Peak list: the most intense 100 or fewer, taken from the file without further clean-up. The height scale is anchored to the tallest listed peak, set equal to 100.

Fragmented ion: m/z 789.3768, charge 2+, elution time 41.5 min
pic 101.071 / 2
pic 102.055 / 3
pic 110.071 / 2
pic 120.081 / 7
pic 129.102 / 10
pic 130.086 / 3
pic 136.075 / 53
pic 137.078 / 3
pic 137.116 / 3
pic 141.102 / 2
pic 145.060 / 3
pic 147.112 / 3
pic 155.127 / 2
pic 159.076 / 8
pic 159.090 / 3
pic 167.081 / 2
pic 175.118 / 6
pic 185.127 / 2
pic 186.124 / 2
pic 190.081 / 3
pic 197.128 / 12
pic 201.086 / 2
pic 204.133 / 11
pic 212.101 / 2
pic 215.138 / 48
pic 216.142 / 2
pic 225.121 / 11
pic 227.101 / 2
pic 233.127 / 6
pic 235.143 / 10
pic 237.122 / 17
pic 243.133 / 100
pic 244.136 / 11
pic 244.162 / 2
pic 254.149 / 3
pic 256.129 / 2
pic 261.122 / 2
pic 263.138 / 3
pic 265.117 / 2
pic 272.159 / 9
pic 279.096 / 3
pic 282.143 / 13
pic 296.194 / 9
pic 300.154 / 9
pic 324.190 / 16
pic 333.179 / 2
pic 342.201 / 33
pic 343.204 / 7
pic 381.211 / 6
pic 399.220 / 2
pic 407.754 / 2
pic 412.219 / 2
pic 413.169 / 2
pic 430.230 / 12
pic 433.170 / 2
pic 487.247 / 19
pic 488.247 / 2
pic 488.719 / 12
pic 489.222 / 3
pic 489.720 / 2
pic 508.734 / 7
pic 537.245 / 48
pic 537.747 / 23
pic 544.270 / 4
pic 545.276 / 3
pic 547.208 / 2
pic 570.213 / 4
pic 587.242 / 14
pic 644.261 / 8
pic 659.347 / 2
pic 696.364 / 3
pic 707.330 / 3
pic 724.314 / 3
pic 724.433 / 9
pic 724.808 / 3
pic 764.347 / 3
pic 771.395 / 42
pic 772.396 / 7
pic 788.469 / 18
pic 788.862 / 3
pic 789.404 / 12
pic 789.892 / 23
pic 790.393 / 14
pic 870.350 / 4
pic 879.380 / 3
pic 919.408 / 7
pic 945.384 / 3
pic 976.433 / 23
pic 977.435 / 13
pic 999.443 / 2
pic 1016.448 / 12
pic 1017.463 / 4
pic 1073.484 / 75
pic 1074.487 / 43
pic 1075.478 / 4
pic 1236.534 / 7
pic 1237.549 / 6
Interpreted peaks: 147.112 y1, 204.133 y2, 430.230 y4, 544.270 y5, 707.330 y6, 879.380 y7, 976.433 y8, 488.719 y8^2, 1073.484 y9, 537.245 y9^2, 243.133 b2, 342.201 b3, 129.102 y1-H2O, 130.086 y1-NH3, 186.124 y2-H2O, 412.219 y4-H2O, 225.121 b2-H2O, 324.190 b3-H2O, 102.055 a1, 215.138 a2, 212.101 internal NP, 227.101 internal PE, 233.127 internal YP-CO, 235.143 internal VY-CO, 261.122 internal YP, 263.138 internal VY, 433.170 internal PD(+57.02)Y, 547.208 internal PD(+57.02)YN, 644.261 internal PPD(+57.02)YN, 136.075 immonium Y, 137.078 immonium Y iso1, 216.142 a2 iso1, 244.136 b2 iso1, 343.204 b3 iso1, 489.222 y8^2 iso1, 489.720 y8^2 iso2, 537.747 y9^2 iso1, 545.276 y5 iso1, 977.435 y8 iso1, 1074.487 y9 iso1
Sequence: ELVYPPD(+57.02)YNPEGK - moderate, 75%
Measured neutral mass: 1576.739 Da

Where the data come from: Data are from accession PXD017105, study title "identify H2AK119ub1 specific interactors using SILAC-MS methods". Sampled organism(s): Homo sapiens. Experimental condition: strain: HEK293T; material: nuclear extract pull-down; extract: mononucleosome pull-down, in-gel digest; bait: H2AK119ub1 mononucleosome and unmodified H2A mononucleosome mixed. The peptides result from digestion with trypsin. The measurements used Q Exactive as the mass spectrometer and HCD for fragmentation.